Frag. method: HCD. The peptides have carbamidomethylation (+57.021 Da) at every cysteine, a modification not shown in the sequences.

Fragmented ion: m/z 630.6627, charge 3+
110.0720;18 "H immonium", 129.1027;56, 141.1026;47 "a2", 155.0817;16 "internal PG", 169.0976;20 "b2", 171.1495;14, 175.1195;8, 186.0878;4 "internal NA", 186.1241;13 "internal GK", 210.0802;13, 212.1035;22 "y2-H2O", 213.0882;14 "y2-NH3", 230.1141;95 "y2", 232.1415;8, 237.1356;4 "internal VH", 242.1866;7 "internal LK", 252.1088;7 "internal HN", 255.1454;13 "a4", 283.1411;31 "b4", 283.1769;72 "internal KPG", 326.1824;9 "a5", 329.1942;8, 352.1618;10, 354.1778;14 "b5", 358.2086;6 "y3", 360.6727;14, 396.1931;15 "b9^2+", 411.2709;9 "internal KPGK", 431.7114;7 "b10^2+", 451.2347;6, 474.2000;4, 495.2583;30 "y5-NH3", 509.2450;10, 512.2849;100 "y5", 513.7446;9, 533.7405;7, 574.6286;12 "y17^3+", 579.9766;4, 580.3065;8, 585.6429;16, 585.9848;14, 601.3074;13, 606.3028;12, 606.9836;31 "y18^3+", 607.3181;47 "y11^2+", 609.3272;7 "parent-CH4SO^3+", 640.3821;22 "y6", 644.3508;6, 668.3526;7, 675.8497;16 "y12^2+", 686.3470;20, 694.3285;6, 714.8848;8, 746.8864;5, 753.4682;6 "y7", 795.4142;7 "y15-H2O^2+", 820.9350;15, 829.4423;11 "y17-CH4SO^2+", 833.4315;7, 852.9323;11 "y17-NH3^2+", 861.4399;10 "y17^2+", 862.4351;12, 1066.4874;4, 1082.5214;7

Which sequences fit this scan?
APGGASVHNAM[+15.9949]QLKPGKPN (confident)